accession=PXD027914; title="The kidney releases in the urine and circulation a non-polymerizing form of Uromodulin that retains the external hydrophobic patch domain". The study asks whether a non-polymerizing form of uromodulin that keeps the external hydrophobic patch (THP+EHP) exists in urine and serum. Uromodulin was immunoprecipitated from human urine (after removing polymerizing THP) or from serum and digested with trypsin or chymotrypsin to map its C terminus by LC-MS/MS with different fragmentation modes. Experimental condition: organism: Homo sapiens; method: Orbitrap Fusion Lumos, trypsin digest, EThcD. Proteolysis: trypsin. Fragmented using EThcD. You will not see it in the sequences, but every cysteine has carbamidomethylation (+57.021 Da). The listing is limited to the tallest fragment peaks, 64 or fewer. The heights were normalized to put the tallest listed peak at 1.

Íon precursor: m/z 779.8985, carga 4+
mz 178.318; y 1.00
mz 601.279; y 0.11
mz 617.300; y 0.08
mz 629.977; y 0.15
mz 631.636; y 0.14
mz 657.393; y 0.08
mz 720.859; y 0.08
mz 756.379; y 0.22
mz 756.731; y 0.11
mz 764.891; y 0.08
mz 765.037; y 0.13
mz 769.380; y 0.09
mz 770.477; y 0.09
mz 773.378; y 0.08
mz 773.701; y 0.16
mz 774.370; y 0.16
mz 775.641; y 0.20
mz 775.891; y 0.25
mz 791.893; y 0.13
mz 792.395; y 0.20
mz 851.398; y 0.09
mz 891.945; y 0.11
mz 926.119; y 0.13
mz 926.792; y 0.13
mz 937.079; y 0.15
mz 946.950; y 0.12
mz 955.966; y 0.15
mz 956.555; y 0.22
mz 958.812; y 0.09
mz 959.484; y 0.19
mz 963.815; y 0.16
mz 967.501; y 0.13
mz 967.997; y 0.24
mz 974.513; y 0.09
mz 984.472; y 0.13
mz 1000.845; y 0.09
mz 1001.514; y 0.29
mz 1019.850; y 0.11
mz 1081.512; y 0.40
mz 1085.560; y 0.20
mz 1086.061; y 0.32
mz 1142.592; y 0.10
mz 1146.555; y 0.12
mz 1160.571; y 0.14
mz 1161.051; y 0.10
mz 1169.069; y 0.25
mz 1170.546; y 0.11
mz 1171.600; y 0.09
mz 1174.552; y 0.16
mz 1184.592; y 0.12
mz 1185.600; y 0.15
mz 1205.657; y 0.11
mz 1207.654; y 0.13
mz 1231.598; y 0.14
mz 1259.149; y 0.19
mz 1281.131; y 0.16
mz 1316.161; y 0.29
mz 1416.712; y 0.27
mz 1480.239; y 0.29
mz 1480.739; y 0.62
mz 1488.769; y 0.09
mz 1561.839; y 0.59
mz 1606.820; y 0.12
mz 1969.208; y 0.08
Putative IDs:
  NLLEAVLWHGGEAQAAQQHVLSFNAEQR (firm)
Elemental formula: C137H210N42O42
Theoretical neutral mass: 3115.5588 Da
Mass error: +2.0 ppm
Intensity explained: 52%
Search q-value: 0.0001
Observed mass: 3115.565 Da
Stretches of unproven order: E4-V6, H9-G10, E12-Q14, H19-V20, S22-F23, A25-Q27
What each peak is: 601.279 -> z5, 617.300 -> y5, 657.393 -> c6, 720.859 -> z12++, 756.379 -> z13++, 770.477 -> c7, 775.641 -> parent-NH3++++, 775.891 -> parent-NH3++++ 13C, 791.893 -> z14++, 792.395 -> z14++ 13C, 851.398 -> y7, 926.119 -> y25+++, 955.966 -> z17++, 956.555 -> c8, 963.815 -> y26+++, 967.501 -> c18++, 967.997 -> c18++ 13C, 984.472 -> z18++, 1001.514 -> y27+++, 1081.512 -> z20++, 1085.560 -> c20++, 1086.061 -> c20++ 13C, 1174.552 -> z21++, 1184.592 -> z10, 1185.600 -> z10+H, 1207.654 -> c11, 1259.149 -> c23++, 1316.161 -> c24++, 1480.239 -> c27++, 1480.739 -> c27++ 13C, 1606.820 -> c15